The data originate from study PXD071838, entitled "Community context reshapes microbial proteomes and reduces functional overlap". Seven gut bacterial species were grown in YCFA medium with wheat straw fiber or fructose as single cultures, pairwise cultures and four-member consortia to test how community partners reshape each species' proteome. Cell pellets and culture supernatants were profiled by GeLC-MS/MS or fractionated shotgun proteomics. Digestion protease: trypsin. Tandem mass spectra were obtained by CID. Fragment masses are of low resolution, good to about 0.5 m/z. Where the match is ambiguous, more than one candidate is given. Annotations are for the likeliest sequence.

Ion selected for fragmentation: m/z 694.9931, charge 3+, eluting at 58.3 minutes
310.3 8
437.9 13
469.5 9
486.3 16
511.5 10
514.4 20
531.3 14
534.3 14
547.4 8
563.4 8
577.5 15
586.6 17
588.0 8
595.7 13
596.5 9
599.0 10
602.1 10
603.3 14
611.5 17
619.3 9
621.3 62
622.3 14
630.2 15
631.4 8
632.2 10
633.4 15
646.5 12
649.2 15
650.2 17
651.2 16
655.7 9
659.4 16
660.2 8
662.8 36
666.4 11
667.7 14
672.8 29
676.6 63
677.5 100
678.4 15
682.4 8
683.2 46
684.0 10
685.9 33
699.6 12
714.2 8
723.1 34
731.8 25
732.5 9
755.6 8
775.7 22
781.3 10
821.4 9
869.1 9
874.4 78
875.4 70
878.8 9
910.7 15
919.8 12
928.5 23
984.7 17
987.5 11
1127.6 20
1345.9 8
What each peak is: 534.3 -> y4, 621.3 -> y5, 662.8 -> y12 2+, 928.5 -> y17 2+, 987.5 -> b9, 595.7 -> b11 2+, 682.4 -> b13 2+, 731.8 -> b14 2+, 775.7 -> b15 2+, 603.3 -> y5-H2O, 723.1 -> b14-H2O 2+, 622.3 -> y5 M+1
Proposed peptide: NLTSLTEEVTTSSVSEDDR
Estimated confidence: fairly high
Next best: nothing close
Modified residues: none
Explained intensity: 22%
Backbone bonds with an ion: 7 of 18
Protein: YidC/Oxa1 family membrane protein insertase (SAMN02745229_03285, A0A1M6C5X2)
Residues: 394-412
Observed mass: 2081.957 Da